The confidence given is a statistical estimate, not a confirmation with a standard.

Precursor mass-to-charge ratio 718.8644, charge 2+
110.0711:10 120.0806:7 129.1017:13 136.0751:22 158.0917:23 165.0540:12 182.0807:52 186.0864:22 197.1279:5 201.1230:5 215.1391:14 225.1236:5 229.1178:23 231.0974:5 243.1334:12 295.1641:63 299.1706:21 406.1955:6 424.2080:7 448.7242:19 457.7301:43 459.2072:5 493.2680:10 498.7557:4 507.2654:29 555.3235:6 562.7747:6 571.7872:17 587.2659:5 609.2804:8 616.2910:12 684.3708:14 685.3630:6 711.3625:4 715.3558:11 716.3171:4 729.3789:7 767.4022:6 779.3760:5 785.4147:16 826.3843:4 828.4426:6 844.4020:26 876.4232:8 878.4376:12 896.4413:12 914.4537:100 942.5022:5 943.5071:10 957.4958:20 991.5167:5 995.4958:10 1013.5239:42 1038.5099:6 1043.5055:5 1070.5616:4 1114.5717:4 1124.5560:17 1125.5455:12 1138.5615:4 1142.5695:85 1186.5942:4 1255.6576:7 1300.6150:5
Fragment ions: immonium Y = 136.0751; a2 = 158.0917; y1 = 182.0807; b2 = 186.0864; int EV-CO = 201.1230; int EL-CO = 215.1391; int EL-H2O = 225.1236; int EV = 229.1178; int ET = 231.0974; int EL = 243.1334; y2 = 295.1641; b3 = 299.1706; y3-H2O = 406.1955; y3 = 424.2080; b8-H2O^2 = 448.7242; b8^2 = 457.7301; int ETEV = 459.2072; b9-NH3^2 = 498.7557; b9^2 = 507.2654; b5 = 555.3235; b10-H2O^2 = 562.7747; b10^2 = 571.7872; b6 = 684.3708; b7-H2O = 767.4022; b7 = 785.4147; b8-H2O = 896.4413; b8 = 914.4537; b9 = 1013.5239; a10 = 1114.5717; b10-H2O = 1124.5560; b10-NH3 = 1125.5455; y9 = 1138.5615; b10 = 1142.5695; b11 = 1255.6576
Sequence: NALKQETEVELY
Est. probability: 99%
Modified residues: none
Chemical formula: C63H101N15O23
Mass error: -3.6 ppm
Intensity explained: 74%
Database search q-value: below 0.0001
Order not fixed by the main ion series: N1-A2, K4-Q5

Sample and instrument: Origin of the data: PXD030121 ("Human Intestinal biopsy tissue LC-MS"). The sample under study is from Homo sapiens. The sample: material: colon biopsy tissue; clinical group: severe ulcerative colitis; treatment: none (no infliximab history). The proteins underwent trypsin digestion. Tandem mass spectra were obtained on Orbitrap Exploris 480 by means of HCD fragmentation.